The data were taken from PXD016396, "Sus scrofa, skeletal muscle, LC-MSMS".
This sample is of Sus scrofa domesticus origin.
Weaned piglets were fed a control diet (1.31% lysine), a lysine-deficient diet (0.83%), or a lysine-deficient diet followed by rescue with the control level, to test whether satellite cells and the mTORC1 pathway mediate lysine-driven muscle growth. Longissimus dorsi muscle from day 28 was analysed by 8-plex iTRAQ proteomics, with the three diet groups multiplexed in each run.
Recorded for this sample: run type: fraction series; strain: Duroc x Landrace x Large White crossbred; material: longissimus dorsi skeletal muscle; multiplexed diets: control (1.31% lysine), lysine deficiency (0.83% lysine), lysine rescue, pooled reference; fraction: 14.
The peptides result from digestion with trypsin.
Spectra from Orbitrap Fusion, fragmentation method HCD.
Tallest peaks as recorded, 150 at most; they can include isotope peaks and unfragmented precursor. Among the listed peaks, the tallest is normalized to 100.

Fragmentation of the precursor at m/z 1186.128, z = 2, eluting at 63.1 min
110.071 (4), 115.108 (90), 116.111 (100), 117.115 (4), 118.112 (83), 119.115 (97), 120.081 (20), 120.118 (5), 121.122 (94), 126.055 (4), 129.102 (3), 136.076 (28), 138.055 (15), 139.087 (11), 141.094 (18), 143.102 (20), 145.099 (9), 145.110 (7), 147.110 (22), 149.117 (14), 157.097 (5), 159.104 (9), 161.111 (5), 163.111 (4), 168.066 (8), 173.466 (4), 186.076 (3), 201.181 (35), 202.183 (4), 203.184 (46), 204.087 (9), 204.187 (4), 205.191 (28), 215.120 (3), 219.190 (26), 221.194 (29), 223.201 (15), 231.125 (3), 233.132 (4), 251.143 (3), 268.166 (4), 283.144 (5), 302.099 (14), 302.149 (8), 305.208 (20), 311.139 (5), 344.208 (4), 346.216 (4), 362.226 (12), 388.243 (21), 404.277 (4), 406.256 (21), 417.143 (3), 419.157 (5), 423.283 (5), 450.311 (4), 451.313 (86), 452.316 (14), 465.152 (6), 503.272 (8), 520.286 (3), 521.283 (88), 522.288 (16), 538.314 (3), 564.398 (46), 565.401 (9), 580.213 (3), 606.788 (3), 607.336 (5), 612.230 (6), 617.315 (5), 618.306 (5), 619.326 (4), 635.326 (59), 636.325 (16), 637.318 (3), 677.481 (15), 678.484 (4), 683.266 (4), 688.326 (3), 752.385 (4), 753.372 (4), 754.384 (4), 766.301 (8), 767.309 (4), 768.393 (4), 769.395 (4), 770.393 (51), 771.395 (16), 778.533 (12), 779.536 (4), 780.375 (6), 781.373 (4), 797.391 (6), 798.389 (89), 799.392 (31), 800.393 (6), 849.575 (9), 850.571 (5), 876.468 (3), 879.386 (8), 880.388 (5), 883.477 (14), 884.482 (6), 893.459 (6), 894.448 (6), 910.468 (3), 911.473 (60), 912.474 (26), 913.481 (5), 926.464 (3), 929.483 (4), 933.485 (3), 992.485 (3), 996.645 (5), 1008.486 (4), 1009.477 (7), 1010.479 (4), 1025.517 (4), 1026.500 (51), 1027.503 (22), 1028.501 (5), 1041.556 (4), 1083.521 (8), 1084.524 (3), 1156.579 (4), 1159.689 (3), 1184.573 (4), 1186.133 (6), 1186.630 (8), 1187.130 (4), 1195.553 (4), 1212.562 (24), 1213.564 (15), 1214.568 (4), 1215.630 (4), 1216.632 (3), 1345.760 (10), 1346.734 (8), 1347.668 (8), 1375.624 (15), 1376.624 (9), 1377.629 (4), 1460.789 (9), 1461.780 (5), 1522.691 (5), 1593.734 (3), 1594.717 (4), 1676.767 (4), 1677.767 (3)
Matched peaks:
* 115.11 = reporter
* 116.11 = reporter
* 117.12 = reporter
* 118.11 = reporter
* 119.12 = reporter
* 120.12 = reporter
* 121.12 = reporter
* 136.08 = Imm-Y
* 283.14 = internal-YF-CO
* 302.10 = internal-N(+0.98)GE
* 311.14 = internal-YF
* 406.26 = b1
* 451.31 = y1
* 452.32 = y1 iso1
* 503.27 = b2-H2O
* 521.28 = b2
* 522.29 = b2 iso1
* 564.40 = y2
* 565.40 = y2 iso1
* 607.34 = a3
* 617.32 = b3-H2O
* 618.31 = b3-NH3
* 635.33 = b3
* 636.33 = b3 iso1
* 677.48 = y3
* 678.48 = y3 iso1
* 770.39 = a4
* 771.40 = a4 iso1
* 778.53 = y4
* 779.54 = y4 iso1
* 780.38 = b4-H2O
* 781.37 = b4-H2O iso1
* 798.39 = b4
* 799.39 = b4 iso1
* 800.39 = b4 iso2
* 849.58 = y5
* 850.57 = y5 iso1
* 883.48 = a5
* 884.48 = a5 iso1
* 893.46 = b5-H2O
* 894.45 = b5-NH3
* 911.47 = b5
* 912.47 = b5 iso1
* 913.48 = b5 iso2
* 996.65 = y6
* 1008.49 = b6-H2O
* 1009.48 = b6-NH3
* 1010.48 = b6-NH3 iso1
* 1026.50 = b6
* 1027.50 = b6 iso1
* 1028.50 = b6 iso2
* 1083.52 = b7
* 1084.52 = b7 iso1
* 1159.69 = y7
* 1184.57 = a8
* 1186.13 = precursor(2+)
* 1186.63 = precursor(2+) iso1
* 1187.13 = precursor(2+) iso2
* 1212.56 = b8
* 1213.56 = b8 iso1
* 1214.57 = b8 iso2
* 1345.76 = y9
* 1375.62 = b9
* 1376.62 = b9 iso1
* 1377.63 = b9 iso2
* 1460.79 = y10
* 1461.78 = y10 iso1
* 1522.69 = b10
* 1593.73 = b11
* 1676.77 = b12-H2O
* 1677.77 = b12-H2O iso1
Proposed peptide: (+304.21)-TDNYIN(+0.98)GEYFATIIK(+304.21)
Confidence in the match: near certain, 99%
Alternative assignments: nothing close
Modified residues: an iTRAQ 8-plex tag on the N-terminus, deamidation on N6 and an iTRAQ 8-plex tag on K15
Cleavages seen: 14 of 14
Precursor neutral mass: 2370.241 Da